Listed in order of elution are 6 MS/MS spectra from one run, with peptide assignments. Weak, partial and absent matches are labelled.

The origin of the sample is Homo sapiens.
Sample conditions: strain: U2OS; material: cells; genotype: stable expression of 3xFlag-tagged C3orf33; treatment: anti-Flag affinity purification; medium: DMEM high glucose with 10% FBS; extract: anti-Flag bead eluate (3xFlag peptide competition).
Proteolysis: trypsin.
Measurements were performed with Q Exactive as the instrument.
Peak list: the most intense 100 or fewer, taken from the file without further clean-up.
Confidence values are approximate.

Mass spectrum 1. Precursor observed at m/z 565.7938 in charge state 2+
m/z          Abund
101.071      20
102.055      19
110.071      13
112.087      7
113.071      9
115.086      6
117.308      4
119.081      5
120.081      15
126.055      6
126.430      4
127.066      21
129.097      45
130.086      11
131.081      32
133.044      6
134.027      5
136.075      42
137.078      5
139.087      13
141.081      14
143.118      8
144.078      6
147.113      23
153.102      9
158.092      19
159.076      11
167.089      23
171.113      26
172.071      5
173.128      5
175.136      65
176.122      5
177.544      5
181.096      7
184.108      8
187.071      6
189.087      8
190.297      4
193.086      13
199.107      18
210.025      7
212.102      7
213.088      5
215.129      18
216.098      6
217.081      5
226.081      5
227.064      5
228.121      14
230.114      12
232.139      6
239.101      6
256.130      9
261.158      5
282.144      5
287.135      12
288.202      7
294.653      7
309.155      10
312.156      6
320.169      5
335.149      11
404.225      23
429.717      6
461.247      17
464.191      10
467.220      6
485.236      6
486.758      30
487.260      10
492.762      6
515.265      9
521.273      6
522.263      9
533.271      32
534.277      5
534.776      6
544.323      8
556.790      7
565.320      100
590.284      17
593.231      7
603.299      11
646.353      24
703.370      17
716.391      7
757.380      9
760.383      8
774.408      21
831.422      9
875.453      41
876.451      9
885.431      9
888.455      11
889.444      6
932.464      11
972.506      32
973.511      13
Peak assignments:
* 875.453 = y8
* 131.081 = a1
* 533.271 = y5
* 972.506 = y9
* 486.758 = y9^2
* 646.353 = y6
* 404.225 = y4
* 774.408 = y7
* 101.071 = imm Q
* 158.092 = y1-NH3
* 102.055 = imm E
* 973.511 = y9 iso1
* 230.114 = int GAT
* 159.076 = b1
* 487.260 = y9^2 iso1
* 757.380 = y7-NH3
* 876.451 = y8 iso1
* 515.265 = y5-H2O
* 256.130 = b2
* 212.102 = int GAT-H2O
* 112.087 = imm R-NH3
* 556.790 = precursor-H2O^2
* 485.236 = b4
* 467.220 = b4-H2O
* 429.717 = y8-NH3^2
* 534.277 = y5 iso1
Proposed peptide: [+57.0215]-TPTQLEGATR
Probability correct: 85%
Chemical formula: C46H79N15O18 | Monoisotopic mass: 1129.5728 Da | Mass error: +0.3 ppm | Order not shown by the fragments: G7-R10

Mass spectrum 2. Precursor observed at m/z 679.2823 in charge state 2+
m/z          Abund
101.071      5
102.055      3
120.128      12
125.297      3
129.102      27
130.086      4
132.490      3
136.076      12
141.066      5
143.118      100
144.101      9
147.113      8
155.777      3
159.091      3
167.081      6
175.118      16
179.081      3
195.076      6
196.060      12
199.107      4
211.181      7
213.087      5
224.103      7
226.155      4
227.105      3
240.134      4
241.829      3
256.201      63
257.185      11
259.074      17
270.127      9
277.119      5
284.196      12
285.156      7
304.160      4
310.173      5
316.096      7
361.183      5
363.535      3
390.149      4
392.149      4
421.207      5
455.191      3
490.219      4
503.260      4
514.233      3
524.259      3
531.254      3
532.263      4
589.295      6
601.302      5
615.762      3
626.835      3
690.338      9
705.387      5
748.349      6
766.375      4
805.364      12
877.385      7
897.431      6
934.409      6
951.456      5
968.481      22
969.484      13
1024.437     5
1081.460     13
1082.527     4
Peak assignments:
* 259.074 = b2-H2O
* 175.118 = y1
* 1081.460 = y8
* 805.364 = y6
* 690.338 = y5
* 934.409 = y7
* 589.295 = y4
* 213.087 = b2-CH4SO
* 361.183 = y2
* 490.219 = y3
* 102.055 = a1
Proposed peptide: EM[+15.9949]FEDTVEE[+57.0215]R
Probability correct: 45%
Not ruled out: EM[+15.9949]FEDTVE[+57.0215]ER (30%)

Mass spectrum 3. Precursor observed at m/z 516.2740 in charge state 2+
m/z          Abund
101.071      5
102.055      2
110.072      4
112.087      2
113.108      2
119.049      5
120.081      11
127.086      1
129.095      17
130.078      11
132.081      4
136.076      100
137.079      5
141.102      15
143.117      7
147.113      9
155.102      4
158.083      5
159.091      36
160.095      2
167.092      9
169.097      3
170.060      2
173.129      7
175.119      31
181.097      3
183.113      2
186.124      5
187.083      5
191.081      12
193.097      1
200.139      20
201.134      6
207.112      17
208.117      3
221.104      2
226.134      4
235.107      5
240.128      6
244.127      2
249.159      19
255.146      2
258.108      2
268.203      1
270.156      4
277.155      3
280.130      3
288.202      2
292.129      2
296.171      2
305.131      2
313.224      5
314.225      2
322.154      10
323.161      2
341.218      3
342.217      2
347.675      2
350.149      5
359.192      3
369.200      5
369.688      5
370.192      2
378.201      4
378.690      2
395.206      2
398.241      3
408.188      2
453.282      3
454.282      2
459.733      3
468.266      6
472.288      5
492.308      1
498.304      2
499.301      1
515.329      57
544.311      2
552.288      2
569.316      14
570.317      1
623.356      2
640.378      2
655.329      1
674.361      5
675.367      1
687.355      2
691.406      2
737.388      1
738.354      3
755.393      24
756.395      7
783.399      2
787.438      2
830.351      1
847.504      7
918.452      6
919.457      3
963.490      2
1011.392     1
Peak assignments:
* 136.076 = imm Y
* 159.091 = imm W
* 175.119 = y1
* 755.393 = y5
* 249.159 = a2
* 569.316 = y4
* 322.154 = int YW-CO
* 756.395 = y5 iso1
* 468.266 = y3
* 918.452 = y6
* 137.079 = imm Y iso1
* 369.688 = y5-NH3^2
* 369.200 = y2
* 350.149 = int YW
* 110.072 = imm H
* 378.201 = y5^2
* 459.733 = y6^2
* 919.457 = y6 iso1
* 277.155 = b2
* 370.192 = y5-NH3^2 iso1
* 112.087 = imm R-NH3
* 160.095 = imm W iso1
* 552.288 = y4-NH3
* 395.206 = int TVH[+57.0215]
* 570.317 = y4 iso1
* 737.388 = y5-H2O
Proposed peptide: IYWTVH[+57.0215]R
Probability correct: 75%

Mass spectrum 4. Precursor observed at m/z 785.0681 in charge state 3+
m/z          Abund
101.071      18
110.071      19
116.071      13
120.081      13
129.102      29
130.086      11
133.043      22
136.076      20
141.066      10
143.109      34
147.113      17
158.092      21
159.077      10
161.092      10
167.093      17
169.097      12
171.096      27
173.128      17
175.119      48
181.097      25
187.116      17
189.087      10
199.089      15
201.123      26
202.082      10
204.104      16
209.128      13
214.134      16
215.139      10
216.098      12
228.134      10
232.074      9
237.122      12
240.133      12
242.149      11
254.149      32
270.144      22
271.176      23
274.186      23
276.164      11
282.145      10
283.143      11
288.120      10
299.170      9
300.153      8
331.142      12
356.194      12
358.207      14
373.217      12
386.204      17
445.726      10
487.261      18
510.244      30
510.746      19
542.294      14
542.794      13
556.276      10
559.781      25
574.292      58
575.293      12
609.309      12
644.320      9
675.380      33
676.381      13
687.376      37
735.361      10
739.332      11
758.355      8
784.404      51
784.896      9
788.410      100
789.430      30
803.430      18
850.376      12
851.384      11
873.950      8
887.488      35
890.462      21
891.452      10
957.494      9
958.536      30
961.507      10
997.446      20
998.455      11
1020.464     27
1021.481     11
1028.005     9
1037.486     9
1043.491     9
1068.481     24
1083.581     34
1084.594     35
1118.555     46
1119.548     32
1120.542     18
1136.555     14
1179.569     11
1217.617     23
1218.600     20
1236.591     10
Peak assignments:
* 788.410 = y7
* 574.292 = y5
* 175.119 = y1
* 1118.555 = y10
* 687.376 = y6
* 887.488 = y8
* 958.536 = y9
* 510.244 = b9-H2O^2
* 1020.464 = b9-NH3
* 559.781 = y10^2
* 1217.617 = y11
* 271.176 = a2
* 133.043 = imm C(cam)
* 158.092 = a1
* 890.462 = b16^2
* 1218.600 = b11-NH3
* 110.071 = imm H
* 510.746 = b9-H2O^2 iso1
* 101.071 = imm Q
* 487.261 = y4
* 187.116 = y3^2
* 386.204 = y7-NH3^2
* 1136.555 = b10
* 356.194 = y3-NH3
* 609.309 = y11^2
* 331.142 = int VC[+57.0215]A
* 373.217 = y3
* 575.293 = y5 iso1
* 276.164 = y2
* 445.726 = b8-H2O^2
* 556.276 = y5-H2O
* 282.145 = b2-NH3
* 299.170 = b2
* 1037.486 = b9
* 1028.005 = y19^2
Proposed peptide: [+57.0215]-QINTLSHGEVVC[+57.0215]AVTISNPTR
Probability correct: 60%
Not ruled out: QINTLSH[+57.0215]GEVVC[+57.0215]AVTISNPTR (5%)

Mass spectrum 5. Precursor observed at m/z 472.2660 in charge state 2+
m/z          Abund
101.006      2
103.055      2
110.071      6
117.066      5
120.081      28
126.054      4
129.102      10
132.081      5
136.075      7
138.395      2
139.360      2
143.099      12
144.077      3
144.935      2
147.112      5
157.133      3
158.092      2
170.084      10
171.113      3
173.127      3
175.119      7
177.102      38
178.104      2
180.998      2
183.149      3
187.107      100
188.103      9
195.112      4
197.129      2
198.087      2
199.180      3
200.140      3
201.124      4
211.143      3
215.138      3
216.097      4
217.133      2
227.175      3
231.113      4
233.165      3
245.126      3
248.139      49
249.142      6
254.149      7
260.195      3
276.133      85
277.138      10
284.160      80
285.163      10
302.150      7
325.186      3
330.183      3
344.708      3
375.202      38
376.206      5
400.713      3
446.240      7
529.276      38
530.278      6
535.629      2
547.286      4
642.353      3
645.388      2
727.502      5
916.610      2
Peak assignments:
* 187.107 = y2
* 276.133 = b2
* 284.160 = y3
* 248.139 = a2
* 529.276 = b5-H2O
* 375.202 = b3
* 177.102 = a1
* 120.081 = imm F
* 277.138 = b2 iso1
* 285.163 = y3 iso1
* 446.240 = b4
* 530.278 = b5-H2O iso1
* 249.142 = a2 iso1
* 376.206 = b3 iso1
* 195.112 = int PP
* 547.286 = b5
* 642.353 = b6-H2O
* 171.113 = int AV
* 215.138 = int TL
* 183.149 = int LP-CO
* 211.143 = int LP
* 197.129 = int TL-H2O
* 178.104 = a1 iso1
Proposed peptide: [+57.0215]-FAVATLPPA
Probability correct: 75%

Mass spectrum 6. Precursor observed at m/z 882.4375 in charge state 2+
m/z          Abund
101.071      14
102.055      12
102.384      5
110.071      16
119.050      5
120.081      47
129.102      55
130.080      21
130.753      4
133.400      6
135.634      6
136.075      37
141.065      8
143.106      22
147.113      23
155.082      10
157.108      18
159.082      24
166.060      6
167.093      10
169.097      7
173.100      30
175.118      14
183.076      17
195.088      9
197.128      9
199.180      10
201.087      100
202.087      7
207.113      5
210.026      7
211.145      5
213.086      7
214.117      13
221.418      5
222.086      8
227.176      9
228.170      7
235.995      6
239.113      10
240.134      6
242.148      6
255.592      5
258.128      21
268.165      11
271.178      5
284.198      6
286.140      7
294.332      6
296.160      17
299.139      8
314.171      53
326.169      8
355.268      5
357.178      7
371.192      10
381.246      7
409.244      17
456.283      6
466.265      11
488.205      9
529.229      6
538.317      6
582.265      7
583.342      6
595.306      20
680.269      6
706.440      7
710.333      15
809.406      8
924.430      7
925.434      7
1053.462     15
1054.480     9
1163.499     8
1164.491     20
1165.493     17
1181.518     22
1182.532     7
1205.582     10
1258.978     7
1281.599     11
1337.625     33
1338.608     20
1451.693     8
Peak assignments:
* 201.087 = b2
* 129.102 = y1-H2O
* 314.171 = b3
* 136.075 = imm Y
* 1337.625 = y11
* 147.113 = y1
* 1181.518 = y9
* 1338.608 = b12-NH3
* 1164.491 = y9-NH3
* 595.306 = y4
* 183.076 = b2-H2O
* 296.160 = b3-H2O
* 409.244 = y3
* 1165.493 = y9-NH3 iso1
* 710.333 = y5
* 1053.462 = y8
* 101.071 = imm Q
* 102.055 = a1
* 466.265 = b5-H2O
* 199.180 = int LL-CO
* 227.176 = int LL
* 809.406 = y6
* 202.087 = b2 iso1
* 228.170 = y2-H2O
* 357.178 = int VQE
* 925.434 = y7 iso1
* 582.265 = y9-H2O^2
* 924.430 = y7
* 284.198 = int LLG
* 583.342 = b6
Proposed peptide: EALLGVQEDVDE[+57.0215]YVK
Probability correct: 70%